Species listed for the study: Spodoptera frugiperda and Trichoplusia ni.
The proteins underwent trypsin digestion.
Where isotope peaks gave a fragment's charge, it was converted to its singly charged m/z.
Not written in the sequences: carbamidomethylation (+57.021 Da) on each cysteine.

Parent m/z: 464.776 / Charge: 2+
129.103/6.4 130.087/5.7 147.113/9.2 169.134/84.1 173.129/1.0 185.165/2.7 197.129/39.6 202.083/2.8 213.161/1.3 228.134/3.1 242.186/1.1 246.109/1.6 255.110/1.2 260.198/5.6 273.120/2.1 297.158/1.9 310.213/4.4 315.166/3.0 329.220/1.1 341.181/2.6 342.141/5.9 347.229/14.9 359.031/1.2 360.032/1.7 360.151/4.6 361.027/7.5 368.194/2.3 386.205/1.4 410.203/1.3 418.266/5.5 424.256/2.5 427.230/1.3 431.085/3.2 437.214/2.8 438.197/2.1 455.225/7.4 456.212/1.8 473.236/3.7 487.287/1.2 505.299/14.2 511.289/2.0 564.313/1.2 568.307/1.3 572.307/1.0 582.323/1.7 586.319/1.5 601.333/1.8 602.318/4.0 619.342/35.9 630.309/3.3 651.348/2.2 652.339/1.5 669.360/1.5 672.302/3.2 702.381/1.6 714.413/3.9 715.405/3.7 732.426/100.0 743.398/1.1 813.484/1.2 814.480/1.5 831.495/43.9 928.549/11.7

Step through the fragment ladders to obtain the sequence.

Precursor (2+) at m/z 464.776: neutral mass 927.537 Da.

We read the y series from the C-terminus, starting from water plus a proton (19.018):
y1 147.113: +128.095 = K
y2 260.198: +113.085 = L/I
y3 347.229: +87.031 = S
y4 418.266: +71.037 = A
y5 505.299: +87.033 = S
y6 619.342: +114.043 = N
y7 732.426: +113.084 = L/I
y8 831.495: +99.069 = V
From the final y ion to the whole peptide (MH+): 97.05 = P

The b-ion series, read from the N-terminus, with a start of 1.007 (one proton):
b2 197.129: +196.122 = maybe P + V; order not shown
b3 310.213: +113.084 = L/I
b4 424.256: +114.043 = N
b5 511.289: +87.033 = S
b6 582.323: +71.034 = A
b7 669.360: +87.037 = S
Gap from the last b ion to MH+ - H2O: 241.17 = maybe K + L/I; order not shown

matched_peptide = PVINSASLK; calculated_mass = 927.539 Da. The masses do not tell L from I, so that choice is not read from the ladders.

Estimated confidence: 99%
Peak labels:
y1 +K: 147.113
y2 +L: 260.198
y3 +S: 347.229
y4 +A: 418.266
y5 +S: 505.299
y6 +N: 619.342
y7 +I: 732.426
y8 +V: 831.495
b2 +PV: 197.129
b3 +I: 310.213
b4 +N: 424.256
b5 +S: 511.289
b6 +A: 582.323
b7 +S: 669.360
y1-H2O: 129.103
y1-NH3: 130.087
y2-H2O: 242.186
y3-H2O: 329.220
y5-H2O: 487.287
y6-H2O: 601.333
y6-NH3: 602.318
y7-H2O: 714.413
y7-NH3: 715.405
y8-H2O: 813.484
b6-H2O: 564.313
b7-H2O: 651.348
a2: 169.134
precursor: 928.549
internal VI-CO: 185.165
internal NS: 202.083
internal VI: 213.161
internal IN: 228.134
internal SAS: 246.109
internal NSA-H2O: 255.110
internal NSA: 273.120
internal INS-H2O: 297.158
internal INS: 315.166
internal NSAS: 360.151
internal INSA: 386.205